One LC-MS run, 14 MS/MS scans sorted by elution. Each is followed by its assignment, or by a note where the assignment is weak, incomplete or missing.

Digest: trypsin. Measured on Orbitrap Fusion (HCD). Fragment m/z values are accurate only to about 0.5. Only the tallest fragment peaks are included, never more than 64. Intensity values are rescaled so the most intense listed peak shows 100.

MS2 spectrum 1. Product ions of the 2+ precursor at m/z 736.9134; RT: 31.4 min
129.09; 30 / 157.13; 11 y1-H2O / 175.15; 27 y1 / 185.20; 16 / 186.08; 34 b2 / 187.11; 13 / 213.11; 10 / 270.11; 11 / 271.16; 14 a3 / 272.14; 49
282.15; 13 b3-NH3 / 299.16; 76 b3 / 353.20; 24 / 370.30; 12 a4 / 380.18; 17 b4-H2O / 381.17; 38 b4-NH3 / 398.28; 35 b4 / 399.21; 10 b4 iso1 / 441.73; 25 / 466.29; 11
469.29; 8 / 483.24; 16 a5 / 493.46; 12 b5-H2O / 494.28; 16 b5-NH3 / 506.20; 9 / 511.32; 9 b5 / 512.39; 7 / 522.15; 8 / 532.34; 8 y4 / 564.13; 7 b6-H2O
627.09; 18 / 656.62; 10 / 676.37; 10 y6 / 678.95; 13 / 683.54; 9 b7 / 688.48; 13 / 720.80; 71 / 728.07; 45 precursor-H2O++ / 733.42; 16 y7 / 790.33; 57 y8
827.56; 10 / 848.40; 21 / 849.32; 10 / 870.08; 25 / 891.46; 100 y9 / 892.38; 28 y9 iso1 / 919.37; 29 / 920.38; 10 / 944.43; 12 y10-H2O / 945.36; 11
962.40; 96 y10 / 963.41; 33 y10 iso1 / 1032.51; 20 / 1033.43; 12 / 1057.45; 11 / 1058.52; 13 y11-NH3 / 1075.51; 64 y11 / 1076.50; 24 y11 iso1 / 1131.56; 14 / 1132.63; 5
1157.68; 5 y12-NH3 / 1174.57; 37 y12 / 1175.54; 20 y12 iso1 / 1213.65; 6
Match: QGIVLATGGGSVK(+43.01)SR
Probability: 90%

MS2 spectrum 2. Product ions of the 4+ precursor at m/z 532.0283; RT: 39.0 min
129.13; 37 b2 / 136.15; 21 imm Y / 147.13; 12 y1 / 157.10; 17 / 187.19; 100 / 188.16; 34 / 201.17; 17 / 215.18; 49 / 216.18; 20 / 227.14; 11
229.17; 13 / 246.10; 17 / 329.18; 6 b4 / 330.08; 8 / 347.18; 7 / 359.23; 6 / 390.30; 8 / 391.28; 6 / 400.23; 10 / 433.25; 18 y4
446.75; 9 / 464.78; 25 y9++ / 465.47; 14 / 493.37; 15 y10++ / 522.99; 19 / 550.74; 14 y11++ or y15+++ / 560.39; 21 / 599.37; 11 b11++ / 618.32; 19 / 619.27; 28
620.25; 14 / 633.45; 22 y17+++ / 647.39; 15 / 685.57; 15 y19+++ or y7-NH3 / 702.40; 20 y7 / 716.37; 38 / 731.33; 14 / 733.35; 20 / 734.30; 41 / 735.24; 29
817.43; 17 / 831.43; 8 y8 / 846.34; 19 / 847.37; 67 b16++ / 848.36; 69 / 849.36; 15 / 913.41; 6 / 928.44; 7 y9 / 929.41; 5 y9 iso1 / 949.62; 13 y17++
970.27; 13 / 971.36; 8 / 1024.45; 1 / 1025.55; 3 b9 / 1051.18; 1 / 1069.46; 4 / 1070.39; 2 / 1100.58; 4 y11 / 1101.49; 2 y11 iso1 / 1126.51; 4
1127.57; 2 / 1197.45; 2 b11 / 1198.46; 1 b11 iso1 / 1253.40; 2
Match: AGVTFRYTEN(+0.98)GPEGLVTGKK
Probability: 98%

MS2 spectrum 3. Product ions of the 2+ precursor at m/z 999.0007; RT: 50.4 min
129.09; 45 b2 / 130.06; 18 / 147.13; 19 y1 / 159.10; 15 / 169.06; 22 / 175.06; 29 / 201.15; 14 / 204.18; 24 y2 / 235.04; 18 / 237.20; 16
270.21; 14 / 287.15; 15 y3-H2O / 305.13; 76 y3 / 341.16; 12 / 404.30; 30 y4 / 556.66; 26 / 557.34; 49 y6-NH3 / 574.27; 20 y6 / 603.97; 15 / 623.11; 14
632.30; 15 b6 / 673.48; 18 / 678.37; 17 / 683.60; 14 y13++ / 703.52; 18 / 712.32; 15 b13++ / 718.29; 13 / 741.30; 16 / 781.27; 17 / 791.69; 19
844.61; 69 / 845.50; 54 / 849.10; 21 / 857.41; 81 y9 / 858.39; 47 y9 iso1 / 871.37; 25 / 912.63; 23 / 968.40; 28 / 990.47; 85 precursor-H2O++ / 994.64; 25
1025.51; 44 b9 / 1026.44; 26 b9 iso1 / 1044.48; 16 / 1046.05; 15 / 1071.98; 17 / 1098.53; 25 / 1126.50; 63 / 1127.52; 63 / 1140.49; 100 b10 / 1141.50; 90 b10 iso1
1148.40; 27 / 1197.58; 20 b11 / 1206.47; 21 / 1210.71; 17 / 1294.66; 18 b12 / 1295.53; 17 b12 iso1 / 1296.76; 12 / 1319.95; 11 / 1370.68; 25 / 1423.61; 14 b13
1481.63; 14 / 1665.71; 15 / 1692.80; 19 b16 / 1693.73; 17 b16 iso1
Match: AGVTFRYTEN(+0.98)GPEGLVTGK
Probability: 98%

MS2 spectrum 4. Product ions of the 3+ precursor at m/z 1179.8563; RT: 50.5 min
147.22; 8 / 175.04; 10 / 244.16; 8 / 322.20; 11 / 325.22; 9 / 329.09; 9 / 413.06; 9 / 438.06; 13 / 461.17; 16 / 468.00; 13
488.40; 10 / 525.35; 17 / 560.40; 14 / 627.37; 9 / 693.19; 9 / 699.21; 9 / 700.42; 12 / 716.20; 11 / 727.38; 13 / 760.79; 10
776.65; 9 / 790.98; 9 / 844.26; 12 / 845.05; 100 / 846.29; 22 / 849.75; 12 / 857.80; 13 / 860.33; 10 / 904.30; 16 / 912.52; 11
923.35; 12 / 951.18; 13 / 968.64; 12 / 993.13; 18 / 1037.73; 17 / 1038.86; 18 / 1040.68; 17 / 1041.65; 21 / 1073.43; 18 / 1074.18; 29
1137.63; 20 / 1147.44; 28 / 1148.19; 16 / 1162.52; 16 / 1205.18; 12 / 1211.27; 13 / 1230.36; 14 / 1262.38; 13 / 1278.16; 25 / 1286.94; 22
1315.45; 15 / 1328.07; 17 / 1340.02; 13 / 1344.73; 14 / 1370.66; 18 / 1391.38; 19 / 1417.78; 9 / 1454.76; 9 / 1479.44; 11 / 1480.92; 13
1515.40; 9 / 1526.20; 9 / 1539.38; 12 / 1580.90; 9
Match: no peptide assigned

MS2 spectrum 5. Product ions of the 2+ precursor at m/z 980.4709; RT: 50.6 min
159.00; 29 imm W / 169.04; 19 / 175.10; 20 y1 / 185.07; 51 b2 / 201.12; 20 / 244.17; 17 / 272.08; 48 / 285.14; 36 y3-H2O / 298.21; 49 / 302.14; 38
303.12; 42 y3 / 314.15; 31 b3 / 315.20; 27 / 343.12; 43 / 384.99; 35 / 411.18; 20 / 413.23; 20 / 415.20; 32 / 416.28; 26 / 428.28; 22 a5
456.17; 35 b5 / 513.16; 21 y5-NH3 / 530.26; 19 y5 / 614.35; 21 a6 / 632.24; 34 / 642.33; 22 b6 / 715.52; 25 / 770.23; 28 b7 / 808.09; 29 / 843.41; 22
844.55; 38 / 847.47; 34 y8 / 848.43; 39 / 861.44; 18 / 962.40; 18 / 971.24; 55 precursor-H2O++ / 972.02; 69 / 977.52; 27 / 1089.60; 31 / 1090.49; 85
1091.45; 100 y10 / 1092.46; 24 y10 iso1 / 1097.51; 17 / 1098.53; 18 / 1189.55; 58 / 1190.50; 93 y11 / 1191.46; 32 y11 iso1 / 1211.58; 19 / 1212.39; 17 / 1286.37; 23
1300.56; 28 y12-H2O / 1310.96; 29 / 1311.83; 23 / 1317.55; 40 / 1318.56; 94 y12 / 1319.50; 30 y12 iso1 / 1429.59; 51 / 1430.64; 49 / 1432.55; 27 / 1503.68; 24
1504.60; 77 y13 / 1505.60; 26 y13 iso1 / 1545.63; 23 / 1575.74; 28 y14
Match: IAEAAWQVN(+0.98)ESTENIGAR
Probability: 30%
Close rivals: IAEAAWQVNESTEN(+0.98)IGAR, 20%; something else, 50%

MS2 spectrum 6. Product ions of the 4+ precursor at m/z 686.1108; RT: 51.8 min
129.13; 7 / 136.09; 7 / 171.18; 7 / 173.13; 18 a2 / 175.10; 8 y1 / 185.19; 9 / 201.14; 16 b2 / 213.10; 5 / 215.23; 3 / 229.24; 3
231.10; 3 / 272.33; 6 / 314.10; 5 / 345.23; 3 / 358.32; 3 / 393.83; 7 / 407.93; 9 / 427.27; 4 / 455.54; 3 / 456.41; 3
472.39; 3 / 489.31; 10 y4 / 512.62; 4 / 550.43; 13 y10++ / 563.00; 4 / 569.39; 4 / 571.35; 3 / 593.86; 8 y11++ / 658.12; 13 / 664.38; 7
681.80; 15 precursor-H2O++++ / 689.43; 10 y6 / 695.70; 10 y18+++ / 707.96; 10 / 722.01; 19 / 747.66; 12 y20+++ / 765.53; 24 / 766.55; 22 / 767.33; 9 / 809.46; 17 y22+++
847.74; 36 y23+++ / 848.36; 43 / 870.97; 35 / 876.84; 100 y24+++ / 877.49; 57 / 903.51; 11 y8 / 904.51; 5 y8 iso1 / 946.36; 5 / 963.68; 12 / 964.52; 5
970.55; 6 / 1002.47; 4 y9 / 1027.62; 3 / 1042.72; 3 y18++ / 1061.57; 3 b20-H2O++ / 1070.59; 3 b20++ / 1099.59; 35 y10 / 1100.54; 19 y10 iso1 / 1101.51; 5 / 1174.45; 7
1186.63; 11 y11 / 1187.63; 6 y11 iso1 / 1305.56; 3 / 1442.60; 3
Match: ISN(+0.98)GEGVERVFQTHSPVVDSISVKR
Probability: 75%
Close rivals: ISNGEGVERVFQ(+0.98)THSPVVDSISVKR, 5%; something else, 20%

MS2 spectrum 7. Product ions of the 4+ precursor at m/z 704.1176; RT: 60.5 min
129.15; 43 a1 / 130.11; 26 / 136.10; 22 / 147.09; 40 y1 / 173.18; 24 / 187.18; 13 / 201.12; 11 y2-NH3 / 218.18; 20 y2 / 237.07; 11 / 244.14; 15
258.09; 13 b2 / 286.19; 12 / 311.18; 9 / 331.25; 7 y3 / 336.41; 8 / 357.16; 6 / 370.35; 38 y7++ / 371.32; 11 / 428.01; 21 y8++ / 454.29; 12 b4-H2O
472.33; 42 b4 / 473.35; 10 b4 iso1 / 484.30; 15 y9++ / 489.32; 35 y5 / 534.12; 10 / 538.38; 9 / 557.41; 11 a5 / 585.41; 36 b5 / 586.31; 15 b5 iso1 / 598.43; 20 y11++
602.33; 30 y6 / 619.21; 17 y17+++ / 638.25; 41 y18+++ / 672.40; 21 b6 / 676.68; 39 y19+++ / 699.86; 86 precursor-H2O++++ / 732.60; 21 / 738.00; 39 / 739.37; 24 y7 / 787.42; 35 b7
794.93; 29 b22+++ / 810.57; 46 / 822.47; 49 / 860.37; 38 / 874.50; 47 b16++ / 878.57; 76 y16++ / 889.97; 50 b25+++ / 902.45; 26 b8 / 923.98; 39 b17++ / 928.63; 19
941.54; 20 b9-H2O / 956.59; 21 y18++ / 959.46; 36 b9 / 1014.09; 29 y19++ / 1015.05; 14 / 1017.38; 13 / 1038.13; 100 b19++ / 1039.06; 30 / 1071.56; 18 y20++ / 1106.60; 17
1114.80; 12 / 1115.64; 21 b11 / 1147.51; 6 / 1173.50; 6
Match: RTLTISDN(+0.98)GVGMTRDEVIDHLGTIAK
Probability: 90%

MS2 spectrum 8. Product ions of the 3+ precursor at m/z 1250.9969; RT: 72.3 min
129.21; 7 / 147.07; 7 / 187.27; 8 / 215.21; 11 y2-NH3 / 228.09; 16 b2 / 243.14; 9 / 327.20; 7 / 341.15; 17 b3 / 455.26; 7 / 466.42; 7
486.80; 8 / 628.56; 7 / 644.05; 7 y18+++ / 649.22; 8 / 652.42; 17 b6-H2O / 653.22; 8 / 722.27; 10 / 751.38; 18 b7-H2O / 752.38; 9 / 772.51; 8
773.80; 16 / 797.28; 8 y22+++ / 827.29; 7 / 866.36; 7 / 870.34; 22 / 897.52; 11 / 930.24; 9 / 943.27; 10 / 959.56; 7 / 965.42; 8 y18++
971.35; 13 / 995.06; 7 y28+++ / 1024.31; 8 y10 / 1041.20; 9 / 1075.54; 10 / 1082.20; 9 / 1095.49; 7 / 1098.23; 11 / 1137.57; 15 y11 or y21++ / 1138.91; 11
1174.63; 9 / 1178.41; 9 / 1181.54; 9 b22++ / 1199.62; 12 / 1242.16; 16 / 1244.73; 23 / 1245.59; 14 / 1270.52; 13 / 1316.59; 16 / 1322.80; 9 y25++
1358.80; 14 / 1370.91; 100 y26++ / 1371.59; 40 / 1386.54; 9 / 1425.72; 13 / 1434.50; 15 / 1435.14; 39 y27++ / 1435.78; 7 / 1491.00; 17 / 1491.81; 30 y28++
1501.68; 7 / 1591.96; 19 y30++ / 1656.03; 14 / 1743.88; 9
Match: VQLVETVIKPALAN(+0.98)GTWVIGDRHDLSTQAYQGGGR
Probability: 45%
Close rivals: VQLVETVIKPALANGTWVIGDRHDLSTQAYQGGGR as its M+1 isotope, 30%; something else, 25%

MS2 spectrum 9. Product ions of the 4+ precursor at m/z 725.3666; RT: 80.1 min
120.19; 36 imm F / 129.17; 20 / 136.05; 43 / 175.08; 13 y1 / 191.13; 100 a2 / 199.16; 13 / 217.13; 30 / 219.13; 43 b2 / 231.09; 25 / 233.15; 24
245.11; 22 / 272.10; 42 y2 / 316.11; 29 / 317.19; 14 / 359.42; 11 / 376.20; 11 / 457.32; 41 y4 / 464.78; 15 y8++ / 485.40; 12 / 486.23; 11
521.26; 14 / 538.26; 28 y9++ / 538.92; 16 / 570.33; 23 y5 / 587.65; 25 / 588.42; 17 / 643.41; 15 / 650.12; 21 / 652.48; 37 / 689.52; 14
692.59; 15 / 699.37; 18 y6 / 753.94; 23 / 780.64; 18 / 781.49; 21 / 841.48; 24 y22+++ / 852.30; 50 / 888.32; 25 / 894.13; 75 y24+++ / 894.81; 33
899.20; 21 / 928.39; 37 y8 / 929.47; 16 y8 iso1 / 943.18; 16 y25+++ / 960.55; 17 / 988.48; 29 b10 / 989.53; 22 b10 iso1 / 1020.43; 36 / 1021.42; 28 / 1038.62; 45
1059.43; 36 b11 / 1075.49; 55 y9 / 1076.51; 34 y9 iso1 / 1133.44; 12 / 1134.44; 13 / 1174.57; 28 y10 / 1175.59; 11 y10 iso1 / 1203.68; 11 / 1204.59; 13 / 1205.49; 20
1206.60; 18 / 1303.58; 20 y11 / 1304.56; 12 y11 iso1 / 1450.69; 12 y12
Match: AFGTGIRN(+0.98)GLAFNQFEVFNDELGKPR
Probability: 90%

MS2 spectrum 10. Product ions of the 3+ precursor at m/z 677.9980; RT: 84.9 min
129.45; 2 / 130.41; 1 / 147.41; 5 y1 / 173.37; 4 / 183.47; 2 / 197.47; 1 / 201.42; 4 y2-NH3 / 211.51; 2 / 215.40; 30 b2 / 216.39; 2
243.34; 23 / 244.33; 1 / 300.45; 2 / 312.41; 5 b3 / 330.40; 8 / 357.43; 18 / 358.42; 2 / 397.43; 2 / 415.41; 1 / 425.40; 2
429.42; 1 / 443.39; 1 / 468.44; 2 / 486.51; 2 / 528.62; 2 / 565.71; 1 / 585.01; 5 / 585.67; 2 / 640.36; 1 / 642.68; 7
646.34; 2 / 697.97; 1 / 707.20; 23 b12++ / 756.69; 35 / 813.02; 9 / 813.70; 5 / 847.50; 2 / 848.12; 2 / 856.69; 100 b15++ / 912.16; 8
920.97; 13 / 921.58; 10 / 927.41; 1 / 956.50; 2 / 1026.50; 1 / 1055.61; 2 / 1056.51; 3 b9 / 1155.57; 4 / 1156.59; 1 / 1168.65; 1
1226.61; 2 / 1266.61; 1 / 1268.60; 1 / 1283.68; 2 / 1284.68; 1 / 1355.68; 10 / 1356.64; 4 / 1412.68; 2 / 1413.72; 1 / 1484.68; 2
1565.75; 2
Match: VDPRSPQEM(+15.99)IDEAVQTAK as its M+2 isotope
Probability: 70%
Close rivals: VDPRSPQEM(+15.99)IDEAVQ(+0.98)TAK as its M+1 isotope, 20%

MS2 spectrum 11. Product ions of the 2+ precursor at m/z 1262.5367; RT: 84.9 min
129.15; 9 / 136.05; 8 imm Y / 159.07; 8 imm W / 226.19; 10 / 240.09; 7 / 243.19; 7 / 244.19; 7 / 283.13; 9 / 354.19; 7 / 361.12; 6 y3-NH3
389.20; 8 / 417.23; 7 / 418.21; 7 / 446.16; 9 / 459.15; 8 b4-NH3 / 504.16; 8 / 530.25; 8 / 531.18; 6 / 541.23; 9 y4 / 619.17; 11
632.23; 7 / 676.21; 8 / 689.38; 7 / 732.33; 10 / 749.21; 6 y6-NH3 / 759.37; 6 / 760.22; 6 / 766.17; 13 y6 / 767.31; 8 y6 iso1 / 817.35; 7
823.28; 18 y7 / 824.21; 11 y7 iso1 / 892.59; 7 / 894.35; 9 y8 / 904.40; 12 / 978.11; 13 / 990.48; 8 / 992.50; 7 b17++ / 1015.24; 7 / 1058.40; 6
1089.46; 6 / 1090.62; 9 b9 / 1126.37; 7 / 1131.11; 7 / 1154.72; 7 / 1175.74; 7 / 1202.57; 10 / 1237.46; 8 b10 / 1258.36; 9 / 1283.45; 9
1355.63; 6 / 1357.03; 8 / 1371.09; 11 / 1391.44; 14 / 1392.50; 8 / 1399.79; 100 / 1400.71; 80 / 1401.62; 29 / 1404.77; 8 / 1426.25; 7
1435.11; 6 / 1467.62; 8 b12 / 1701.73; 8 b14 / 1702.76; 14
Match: LTFNGQWSRFDN(+0.98)YAGPQYDDE
Probability: 70%
Close rivals: LTFN(+0.98)GQWSRFDNYAGPQYDDE, 15%; something else, 15%

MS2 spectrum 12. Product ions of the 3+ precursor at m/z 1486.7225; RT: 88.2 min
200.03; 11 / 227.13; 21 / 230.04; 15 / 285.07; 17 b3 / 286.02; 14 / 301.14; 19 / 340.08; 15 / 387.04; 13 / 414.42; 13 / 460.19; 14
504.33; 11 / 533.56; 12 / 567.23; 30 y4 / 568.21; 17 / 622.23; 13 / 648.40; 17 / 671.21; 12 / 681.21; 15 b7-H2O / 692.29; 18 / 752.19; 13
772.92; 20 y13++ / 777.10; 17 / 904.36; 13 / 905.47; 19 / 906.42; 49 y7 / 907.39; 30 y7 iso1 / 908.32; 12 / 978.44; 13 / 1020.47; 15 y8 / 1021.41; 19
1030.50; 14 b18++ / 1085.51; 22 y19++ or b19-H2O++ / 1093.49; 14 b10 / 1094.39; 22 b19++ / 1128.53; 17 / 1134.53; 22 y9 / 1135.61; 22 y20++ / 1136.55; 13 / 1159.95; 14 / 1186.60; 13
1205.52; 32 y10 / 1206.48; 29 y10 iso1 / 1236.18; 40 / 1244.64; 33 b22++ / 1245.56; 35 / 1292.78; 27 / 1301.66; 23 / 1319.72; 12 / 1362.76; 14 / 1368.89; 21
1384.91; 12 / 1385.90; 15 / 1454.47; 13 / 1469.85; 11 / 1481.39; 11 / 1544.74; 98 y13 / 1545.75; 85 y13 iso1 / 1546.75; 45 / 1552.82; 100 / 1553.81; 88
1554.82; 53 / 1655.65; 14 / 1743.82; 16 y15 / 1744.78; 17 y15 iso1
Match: VGQIDGEAWHQFSQQYNAQTQALLAQPEIANNPELYQEK as its M+1 isotope
Probability: 75%
Close rivals: something else, 25%

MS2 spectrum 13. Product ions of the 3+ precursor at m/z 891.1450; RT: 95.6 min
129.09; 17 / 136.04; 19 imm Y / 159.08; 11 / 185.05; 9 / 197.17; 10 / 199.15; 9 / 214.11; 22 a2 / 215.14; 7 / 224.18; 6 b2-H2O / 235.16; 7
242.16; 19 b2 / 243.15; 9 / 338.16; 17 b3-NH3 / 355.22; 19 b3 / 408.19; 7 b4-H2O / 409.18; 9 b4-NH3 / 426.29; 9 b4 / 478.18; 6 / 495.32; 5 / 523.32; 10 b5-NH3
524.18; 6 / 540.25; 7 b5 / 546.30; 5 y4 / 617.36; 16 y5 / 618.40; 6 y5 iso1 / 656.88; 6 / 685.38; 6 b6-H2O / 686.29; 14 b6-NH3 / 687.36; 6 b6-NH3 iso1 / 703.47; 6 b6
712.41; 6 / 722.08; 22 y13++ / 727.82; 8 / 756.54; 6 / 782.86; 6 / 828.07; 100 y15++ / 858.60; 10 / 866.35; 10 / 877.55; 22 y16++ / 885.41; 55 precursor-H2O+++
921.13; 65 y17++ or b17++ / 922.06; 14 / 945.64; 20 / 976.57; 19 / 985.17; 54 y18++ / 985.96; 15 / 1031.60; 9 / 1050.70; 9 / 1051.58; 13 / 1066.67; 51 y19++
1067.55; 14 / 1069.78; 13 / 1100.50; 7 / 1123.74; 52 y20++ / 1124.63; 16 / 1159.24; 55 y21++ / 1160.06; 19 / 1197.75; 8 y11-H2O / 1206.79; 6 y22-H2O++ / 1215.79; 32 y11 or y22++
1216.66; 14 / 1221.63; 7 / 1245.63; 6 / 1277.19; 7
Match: QLLANYQSVPN(+0.98)NLISAIVDANRTR
Probability: 55%
Close rivals: QLLANYQSVPNNLISAIVDAN(+0.98)RTR, 20%; QLLANYQSVPNN(+0.98)LISAIVDANRTR, 10%

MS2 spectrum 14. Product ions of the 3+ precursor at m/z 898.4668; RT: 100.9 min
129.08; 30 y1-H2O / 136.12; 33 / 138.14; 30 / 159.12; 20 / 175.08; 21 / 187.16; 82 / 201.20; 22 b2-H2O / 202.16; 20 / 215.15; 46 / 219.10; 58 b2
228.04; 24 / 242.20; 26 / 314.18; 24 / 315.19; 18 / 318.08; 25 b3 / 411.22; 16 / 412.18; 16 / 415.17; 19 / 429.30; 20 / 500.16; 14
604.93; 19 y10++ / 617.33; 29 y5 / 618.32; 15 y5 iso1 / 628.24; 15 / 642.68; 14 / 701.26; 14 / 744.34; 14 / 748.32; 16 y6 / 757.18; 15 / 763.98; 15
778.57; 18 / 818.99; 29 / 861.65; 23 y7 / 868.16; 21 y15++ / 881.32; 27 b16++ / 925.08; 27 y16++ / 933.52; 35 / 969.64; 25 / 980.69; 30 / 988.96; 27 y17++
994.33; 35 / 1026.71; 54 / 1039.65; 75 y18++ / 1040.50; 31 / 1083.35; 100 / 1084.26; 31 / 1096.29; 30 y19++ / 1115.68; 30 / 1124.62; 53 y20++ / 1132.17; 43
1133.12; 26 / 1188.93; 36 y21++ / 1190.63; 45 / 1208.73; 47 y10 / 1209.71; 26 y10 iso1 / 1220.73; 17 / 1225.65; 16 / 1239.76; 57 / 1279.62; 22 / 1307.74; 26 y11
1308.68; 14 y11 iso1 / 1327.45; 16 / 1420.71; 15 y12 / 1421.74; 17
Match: AM(+15.99)VQGITQNN(+0.98)AQIVFEALMSNLRK
Probability: 55%
Close rivals: AM(+15.99)VQGITQNNAQ(+0.98)IVFEALMSNLRK, 25%; AM(+15.99)VQGITQN(+0.98)NAQIVFEALMSNLRK, 15%